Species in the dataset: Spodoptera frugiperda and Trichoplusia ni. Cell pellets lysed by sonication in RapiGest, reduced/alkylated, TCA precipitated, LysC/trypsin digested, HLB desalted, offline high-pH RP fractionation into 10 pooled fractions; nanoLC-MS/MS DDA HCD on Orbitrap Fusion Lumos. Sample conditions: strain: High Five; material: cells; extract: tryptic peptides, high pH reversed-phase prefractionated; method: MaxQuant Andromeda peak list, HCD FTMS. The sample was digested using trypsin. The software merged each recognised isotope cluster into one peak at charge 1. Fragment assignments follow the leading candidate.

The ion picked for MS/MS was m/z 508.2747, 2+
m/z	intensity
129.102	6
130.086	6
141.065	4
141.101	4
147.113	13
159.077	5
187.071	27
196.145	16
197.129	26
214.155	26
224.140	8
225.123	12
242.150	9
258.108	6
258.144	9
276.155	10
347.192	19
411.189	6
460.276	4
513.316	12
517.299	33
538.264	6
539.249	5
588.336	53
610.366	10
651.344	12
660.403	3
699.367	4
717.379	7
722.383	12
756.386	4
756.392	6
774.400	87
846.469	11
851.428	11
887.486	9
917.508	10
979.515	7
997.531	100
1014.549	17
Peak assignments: y1 = 147.11 | y2 = 276.16 | y3 = 347.19 | y4 = 460.28 | y5 = 517.30 | y6 = 588.34 | y7 = 717.38 | y8 = 774.40 | y9 = 887.49 | b2 = 242.15 | y1-H2O = 129.10 | y1-NH3 = 130.09 | y2-H2O = 258.14 | y7-H2O = 699.37 | y8-H2O = 756.39 | b2-H2O = 224.14 | b2-NH3 = 225.12 | b4-NH3 = 411.19 | b6-H2O = 538.26 | b6-NH3 = 539.25 | b7-H2O = 651.34 | b8-H2O = 722.38 | b9-H2O = 851.43 | a2 = 214.16 | internal-GE-CO = 159.08 | internal-GE = 187.07 | internal-GEA = 258.11
First choice: QLGEAGLAEK
Confidence: confident
Mods: none; Error: +0.3 ppm; Matched intensity: 64%; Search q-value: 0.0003; Source protein: Uncharacterized protein C05D11.1-like (LOC113501061, A0A7E5WAX2); Neutral mass: 1014.535 Da; Order taken from the database: none